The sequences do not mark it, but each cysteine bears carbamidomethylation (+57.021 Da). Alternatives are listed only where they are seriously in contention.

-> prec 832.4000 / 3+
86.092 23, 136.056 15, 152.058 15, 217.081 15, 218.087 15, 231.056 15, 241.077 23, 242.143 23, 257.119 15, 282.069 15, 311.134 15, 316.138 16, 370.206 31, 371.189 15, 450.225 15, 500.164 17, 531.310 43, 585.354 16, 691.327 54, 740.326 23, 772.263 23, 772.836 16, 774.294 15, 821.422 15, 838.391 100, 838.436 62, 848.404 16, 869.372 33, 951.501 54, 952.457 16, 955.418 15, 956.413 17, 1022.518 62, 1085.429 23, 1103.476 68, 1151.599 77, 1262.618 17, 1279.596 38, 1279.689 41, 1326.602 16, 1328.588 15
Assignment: IQQADDSESEIQEAIFCGLWR (0.90)
Elemental formula: C107H163N29O38S
Precursor mass error: +13.9 ppm
Matched intensity: 47%
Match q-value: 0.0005
Organism: Escherichia coli
Peak annotations: y4 = 531.310; y5 = 691.327; y6 = 838.391; y7 = 951.501; y8 = 1022.518; y10 = 1279.596; b3 = 370.206; y10-NH3 = 1262.618; b7-H2O = 740.326; b8-H2O = 869.372; b9-H2O = 956.413; b10-H2O = 1085.429; b12-H2O = 1326.602; int SE = 217.081; int EIQ = 371.189

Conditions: Sample organism: Escherichia coli. Experimental condition: extract: phosphopeptide enrichment. Proteins were subjected to digestion with trypsin. Which instrument? TripleTOF 5600.